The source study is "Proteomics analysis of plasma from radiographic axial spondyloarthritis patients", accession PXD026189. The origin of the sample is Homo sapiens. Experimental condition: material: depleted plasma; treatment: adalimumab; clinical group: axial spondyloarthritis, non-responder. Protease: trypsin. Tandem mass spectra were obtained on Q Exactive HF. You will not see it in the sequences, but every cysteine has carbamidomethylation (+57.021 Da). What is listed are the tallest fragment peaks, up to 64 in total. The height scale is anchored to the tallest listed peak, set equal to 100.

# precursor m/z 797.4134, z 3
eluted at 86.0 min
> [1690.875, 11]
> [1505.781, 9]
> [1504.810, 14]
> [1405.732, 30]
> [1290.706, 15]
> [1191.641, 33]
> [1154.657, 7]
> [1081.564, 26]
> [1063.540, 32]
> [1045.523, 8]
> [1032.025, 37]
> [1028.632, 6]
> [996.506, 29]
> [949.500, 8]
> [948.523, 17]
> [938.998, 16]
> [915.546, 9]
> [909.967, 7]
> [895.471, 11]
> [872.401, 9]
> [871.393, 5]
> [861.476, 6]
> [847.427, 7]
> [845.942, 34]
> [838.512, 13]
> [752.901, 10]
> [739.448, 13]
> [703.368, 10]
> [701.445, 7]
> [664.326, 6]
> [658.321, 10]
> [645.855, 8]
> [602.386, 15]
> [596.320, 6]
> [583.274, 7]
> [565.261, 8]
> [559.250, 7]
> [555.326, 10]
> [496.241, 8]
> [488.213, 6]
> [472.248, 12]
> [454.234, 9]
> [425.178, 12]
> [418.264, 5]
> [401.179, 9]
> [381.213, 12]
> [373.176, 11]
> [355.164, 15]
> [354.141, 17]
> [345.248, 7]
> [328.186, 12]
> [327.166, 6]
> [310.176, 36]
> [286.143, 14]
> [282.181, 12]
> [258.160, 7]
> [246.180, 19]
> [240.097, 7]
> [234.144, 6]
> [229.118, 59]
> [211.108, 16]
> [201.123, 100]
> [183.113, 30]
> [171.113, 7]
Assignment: EVVADSVWVDVKDSCVGSLVVK - 0.99
Modified residues: only the fixed ones | Monoisotopic mass: 2389.2199 Da | Error: -0.6 ppm | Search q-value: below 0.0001 | Protein: Complement C3 (C3, P01024) | Protein positions: 545-566 | Protein's organism: Homo sapiens | Observed mass: 2389.218 Da
Annotated peaks:
  171.11 int VA
  201.12 a2+
  211.11 b2-H2O+
  229.12 b2+
  246.18 y2+
  310.18 b3-H2O+
  328.19 b3+
  345.25 y3+
  381.21 b4-H2O+
  401.18 int WVD
  488.21 int DSVW
  496.24 b5-H2O+
  583.27 b6-H2O+
  596.32 y11++
  602.39 y6+
  645.86 y12++
  701.45 y7+
  703.37 y13++
  752.90 y14++
  845.94 y15++
  861.48 y8+
  895.47 y16++
  939.00 y17++
  948.52 y9+
  996.51 y18++
  1032.03 y19++
  1045.52 y10-H2O+
  1063.54 y10+
  1081.56 y20++
  1191.64 y11+
  1290.71 y12+
  1405.73 y13+
  1504.81 y14+
  1690.88 y15+